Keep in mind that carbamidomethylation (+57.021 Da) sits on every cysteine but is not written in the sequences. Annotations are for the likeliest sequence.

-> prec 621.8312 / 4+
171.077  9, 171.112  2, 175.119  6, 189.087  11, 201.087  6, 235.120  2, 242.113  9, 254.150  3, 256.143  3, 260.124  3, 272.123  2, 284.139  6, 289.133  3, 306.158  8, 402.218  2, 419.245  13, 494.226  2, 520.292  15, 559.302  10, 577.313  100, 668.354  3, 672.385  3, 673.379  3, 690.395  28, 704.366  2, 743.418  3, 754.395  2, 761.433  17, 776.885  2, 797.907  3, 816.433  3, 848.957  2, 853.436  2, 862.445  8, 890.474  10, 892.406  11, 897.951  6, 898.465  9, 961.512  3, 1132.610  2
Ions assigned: 175.12 (y1), 306.16 (y2), 419.25 (y3), 520.29 (y4), 577.31 (y5), 690.40 (y6), 761.43 (y7), 890.47 (y8), 961.51 (y9), 189.09 (b2), 260.12 (b3), 494.23 (b5), 862.45 (b16(2+)), 897.95 (b17(2+)), 289.13 (y2-17), 402.22 (y3-17), 559.30 (y5-18), 672.39 (y6-18), 673.38 (y6-17), 743.42 (y7-18), 171.08 (b2-18), 242.11 (b3-18), 668.35 (b12-18(2+)), 853.44 (b16-18(2+)), 171.11 (IG internal), 201.09 (AE internal), 235.12 (PH internal), 256.14 (PW-28 internal), 272.12 (AEA internal), 284.14 (PW internal)
Call: TSAFSPHTKPWIGLAEALGTLMR
Confidence in the match: 0.99
Modifications: none | Calculated mass: 2483.2995 Da | Precursor error: -1.5 ppm | Share of listed intensity explained: 88% | Bond coverage: 12 of 22 | Protein: D-3-phosphoglycerate dehydrogenase (PHGDH, O43175)

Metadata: Taxonomy: Homo sapiens. The sample: material: cells; genotype: wild type EGFR; treatment: EGF; extract: EGFR immunoprecipitate; method: AP-MS, Q Exactive. The experiment used HCD for fragmentation.